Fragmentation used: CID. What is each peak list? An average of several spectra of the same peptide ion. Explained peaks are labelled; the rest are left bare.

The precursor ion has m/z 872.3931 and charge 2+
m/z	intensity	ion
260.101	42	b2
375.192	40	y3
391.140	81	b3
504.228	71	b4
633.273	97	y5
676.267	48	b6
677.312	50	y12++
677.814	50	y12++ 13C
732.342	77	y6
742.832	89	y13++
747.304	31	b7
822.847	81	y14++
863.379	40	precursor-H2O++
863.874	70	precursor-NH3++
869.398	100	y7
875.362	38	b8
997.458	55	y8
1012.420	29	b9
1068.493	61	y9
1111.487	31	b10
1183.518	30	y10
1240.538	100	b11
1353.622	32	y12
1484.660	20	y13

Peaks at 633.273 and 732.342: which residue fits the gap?
Here the gap is 99.069, a match for valine (V) with its residue mass of 99.068.

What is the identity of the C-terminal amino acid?
It is arginine (R).

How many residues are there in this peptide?
15 residues.

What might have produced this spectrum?
VC[+57.0215]MLGDAQHVEEAER
Estimated probability: 0.99

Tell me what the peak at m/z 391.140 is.
The peak at m/z 391.140 is b3: the first 3 residues (VCM), charge 1+.

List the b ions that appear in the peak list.
b2, b3, b4, b6, b7, b8, b9, b10 and b11.

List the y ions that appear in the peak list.
y3, y5, y6, y7, y8, y9, y10, y12, y13 and y14.